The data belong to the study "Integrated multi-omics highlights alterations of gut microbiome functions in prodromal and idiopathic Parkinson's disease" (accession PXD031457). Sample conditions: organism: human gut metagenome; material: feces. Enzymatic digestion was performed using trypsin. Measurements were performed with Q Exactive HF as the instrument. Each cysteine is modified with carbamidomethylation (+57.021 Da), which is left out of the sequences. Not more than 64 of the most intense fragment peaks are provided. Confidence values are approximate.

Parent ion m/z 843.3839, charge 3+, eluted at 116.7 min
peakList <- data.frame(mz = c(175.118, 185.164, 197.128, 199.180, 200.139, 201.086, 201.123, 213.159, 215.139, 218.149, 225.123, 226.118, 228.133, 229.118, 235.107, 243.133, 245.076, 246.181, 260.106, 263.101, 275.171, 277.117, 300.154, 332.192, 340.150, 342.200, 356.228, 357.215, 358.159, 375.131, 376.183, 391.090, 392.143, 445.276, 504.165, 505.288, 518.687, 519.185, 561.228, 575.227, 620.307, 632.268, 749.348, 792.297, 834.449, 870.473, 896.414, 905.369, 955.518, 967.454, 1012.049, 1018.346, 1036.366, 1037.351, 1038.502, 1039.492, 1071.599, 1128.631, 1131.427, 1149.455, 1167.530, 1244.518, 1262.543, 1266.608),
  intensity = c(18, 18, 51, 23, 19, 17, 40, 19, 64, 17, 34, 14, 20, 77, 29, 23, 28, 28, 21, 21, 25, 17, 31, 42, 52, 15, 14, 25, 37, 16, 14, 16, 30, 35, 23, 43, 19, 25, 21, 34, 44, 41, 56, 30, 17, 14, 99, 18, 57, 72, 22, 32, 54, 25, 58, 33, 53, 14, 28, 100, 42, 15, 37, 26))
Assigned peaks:
m/z 185.16: IV-CO internal
m/z 200.14: QV-CO internal
m/z 201.09: EA internal
m/z 201.12: DL-CO internal
m/z 213.16: IV internal
m/z 228.13: QV internal
m/z 229.12: DL internal
m/z 245.08: b2
m/z 246.18: y2
m/z 260.11: MQ internal
m/z 277.12: FE internal
m/z 300.15: VEA internal
m/z 340.15: b3-H2O
m/z 342.20: DLI internal
m/z 356.23: y3-H2O
m/z 357.22: y3-NH3
m/z 358.16: b3
m/z 375.13: DMQ internal
m/z 391.09: DCD internal
m/z 392.14: FED internal
m/z 505.29: y4
m/z 518.69: b8++
m/z 519.19: KDCD internal
m/z 575.23: b9++
m/z 620.31: y5
m/z 749.35: y6
m/z 896.41: y7
m/z 967.45: y8
m/z 1018.35: b8-H2O
m/z 1036.37: b8
m/z 1038.50: y9
m/z 1131.43: b9-H2O
m/z 1149.46: b9
m/z 1167.53: y10
m/z 1244.52: b10-H2O
m/z 1262.54: b10
m/z 1266.61: y11
Shortlist:
- EDLCKDCDLIVEAAFEDMQVK [almost certain, 99%]
Elemental formula: C106H170N26O39S3
Error: +0.7 ppm
Intensity explained: 63%
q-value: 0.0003
Precursor neutral mass: 2527.130 Da